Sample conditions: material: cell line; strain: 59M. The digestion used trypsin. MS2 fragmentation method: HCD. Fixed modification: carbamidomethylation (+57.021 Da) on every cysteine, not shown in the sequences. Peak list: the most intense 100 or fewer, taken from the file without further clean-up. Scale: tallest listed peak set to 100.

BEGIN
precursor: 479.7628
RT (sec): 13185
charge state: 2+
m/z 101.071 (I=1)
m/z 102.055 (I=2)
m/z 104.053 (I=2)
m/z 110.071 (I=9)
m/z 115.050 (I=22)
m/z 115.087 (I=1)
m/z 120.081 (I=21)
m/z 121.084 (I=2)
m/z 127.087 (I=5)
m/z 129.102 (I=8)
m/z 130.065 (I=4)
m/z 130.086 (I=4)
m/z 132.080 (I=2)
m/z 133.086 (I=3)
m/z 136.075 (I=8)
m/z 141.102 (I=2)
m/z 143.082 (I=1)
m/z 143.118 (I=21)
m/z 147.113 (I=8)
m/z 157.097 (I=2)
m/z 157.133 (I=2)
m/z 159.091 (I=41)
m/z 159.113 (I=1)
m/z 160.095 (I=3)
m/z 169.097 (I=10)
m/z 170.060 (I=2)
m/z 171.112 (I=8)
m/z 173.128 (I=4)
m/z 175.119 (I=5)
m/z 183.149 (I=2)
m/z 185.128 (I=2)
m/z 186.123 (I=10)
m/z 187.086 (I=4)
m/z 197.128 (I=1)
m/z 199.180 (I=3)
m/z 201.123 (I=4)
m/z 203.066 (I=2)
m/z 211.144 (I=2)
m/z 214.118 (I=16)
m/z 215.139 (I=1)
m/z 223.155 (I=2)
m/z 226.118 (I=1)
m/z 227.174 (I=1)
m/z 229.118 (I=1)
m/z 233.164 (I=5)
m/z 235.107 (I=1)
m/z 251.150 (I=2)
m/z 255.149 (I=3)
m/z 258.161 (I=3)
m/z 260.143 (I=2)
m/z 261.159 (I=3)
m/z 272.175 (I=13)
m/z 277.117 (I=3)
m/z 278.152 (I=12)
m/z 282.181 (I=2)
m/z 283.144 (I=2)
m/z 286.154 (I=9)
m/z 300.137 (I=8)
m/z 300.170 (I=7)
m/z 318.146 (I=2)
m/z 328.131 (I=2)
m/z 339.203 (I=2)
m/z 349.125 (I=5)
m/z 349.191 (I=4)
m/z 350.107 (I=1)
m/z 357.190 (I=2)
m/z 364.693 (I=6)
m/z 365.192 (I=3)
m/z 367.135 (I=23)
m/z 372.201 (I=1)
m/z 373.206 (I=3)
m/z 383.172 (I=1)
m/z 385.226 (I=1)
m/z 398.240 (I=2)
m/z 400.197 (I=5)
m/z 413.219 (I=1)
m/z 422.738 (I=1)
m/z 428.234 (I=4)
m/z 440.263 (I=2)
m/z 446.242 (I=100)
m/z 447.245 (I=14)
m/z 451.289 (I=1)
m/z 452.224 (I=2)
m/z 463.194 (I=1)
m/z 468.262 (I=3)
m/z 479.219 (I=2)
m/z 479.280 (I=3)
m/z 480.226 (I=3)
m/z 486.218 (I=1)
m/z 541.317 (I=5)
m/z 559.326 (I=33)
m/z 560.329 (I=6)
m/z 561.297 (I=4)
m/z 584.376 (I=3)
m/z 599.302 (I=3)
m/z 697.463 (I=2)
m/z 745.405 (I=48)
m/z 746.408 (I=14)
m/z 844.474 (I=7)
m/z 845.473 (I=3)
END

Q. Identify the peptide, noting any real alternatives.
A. [Carbamyl]-AVWLPAMK (confidence 0.99)

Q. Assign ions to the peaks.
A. 446.242 is y4; 745.405 is y6; 159.091 is imm. W; 559.326 is y5; 115.050 is b1; 214.118 is b2; 447.245 is y4 iso1; 746.408 is y6 iso1; 272.175 is int(WL-CO); 278.152 is y2; 169.097 is int(PA); 186.123 is a2; 286.154 is int(VW); 300.137 is int(PAM); 147.113 is y1; 129.102 is y1-H2O; 844.474 is y7; 300.170 is int(WL); 560.329 is y5 iso1; 364.693 is y6-NH3++; 400.197 is b3; 349.191 is y3; 428.234 is y4-H2O; 130.086 is y1-NH3; 258.161 is int(VW-CO); 373.206 is y6++; 845.473 is y7 iso1; 365.192 is y6-NH3++ iso1; 468.262 is int(WLPA); 160.095 is imm. W iso1; 282.181 is int(LPA); 104.053 is imm. M; 211.144 is int(LP); 141.102 is int(PA-CO); 183.149 is int(LP-CO); 260.143 is y2-H2O; 372.201 is a3; 413.219 is int(LPAM); 422.738 is y7++

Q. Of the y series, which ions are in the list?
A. y1, y2, y3, y4, y5, y6 and y7.

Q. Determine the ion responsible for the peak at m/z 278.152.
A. m/z 278.152 is labelled y2, which refers to the last 2 residues (MK), charge 1+.